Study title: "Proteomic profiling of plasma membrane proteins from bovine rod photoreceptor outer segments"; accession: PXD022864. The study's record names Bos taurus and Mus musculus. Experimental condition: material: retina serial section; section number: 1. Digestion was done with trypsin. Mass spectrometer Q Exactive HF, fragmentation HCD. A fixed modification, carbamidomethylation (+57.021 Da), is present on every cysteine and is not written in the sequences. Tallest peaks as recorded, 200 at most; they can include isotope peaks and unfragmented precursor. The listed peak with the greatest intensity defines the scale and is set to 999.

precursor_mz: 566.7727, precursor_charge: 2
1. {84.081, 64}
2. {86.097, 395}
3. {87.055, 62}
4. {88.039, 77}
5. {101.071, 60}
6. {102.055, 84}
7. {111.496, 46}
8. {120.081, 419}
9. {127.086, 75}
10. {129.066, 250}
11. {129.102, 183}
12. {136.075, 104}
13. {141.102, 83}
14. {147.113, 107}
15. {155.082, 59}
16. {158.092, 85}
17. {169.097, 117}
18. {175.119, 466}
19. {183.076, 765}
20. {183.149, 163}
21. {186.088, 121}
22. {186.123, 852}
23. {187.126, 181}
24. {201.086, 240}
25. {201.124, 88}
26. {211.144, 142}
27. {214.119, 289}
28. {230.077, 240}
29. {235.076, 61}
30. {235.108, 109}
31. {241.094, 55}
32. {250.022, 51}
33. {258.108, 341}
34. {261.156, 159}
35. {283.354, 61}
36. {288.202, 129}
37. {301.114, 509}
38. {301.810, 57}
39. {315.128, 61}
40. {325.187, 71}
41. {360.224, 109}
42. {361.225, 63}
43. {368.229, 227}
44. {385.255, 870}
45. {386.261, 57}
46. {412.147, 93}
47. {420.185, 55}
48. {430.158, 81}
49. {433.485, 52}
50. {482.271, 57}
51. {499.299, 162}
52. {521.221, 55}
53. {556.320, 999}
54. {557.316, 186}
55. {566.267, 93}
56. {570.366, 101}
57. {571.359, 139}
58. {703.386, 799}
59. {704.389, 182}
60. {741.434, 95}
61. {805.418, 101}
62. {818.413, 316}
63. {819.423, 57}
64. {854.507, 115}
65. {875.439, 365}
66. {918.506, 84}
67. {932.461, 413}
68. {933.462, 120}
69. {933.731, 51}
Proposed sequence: (ac)-SAGGDFGNPLR (prob. 0.99)
Chemical formula: C48H73N15O17 | Calculated mass: 1131.5309 Da | Matched intensity: 70% | Bonds covered: 9 of 10 | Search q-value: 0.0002 | Neutral mass: 1131.531 Da | Residues whose order the peaks leave open: S1-A2
Ions assigned:
ion	m/z
y1	175.119
y2	288.202
y3	385.255
y4	499.299
y5	556.320
y6	703.386
y7	818.413
y8	875.439
y9	932.461
b2	201.086
b3	258.108
b4	315.128
b5	430.158
y1-17	158.092
y3-17	368.229
y4-17	482.271
b2-18	183.076
b5-18	412.147
a1	102.055
internal AG-28	101.071
internal AG	129.066
internal PL-28	183.149
internal AGG	186.088
internal PL	211.144
internal GGD	230.077
internal AGGD	301.114
internal NPL	325.187
immonium L/I	86.097
immonium N	87.055
immonium D	88.039
immonium F	120.081
y3 isotope	386.261
y6 isotope	704.389
y7 isotope	819.423
y9 isotope	933.462